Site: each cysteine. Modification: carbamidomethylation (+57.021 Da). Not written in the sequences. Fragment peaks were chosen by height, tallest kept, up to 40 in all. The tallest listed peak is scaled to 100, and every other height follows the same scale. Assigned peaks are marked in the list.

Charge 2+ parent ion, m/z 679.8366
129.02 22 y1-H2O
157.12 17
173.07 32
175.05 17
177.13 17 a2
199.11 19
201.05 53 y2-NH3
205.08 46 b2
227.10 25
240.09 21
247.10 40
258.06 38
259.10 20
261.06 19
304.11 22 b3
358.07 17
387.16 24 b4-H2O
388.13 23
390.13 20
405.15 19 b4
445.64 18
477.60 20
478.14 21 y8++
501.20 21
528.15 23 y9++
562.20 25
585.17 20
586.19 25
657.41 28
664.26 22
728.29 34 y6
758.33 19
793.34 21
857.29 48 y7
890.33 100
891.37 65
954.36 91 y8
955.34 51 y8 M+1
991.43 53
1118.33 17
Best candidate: FGVTPEYLM[Oxidation]SAK, 90%
Mods: oxidation on M9
Molecular formula: C62H95N13O19S
Mass error: -0.1 ppm
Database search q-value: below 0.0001
Organism: Trichodesmium erythraeum
Observed mass: 1357.659 Da

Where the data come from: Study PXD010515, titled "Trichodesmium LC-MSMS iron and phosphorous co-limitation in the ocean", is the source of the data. The biological material was derived from Trichodesmium erythraeum IMS101. Sample details: strain: IMS101. Proteolysis: trypsin. Instrument: Orbitrap Fusion. Fragments were measured at unit resolution, so match them within 0.5 m/z.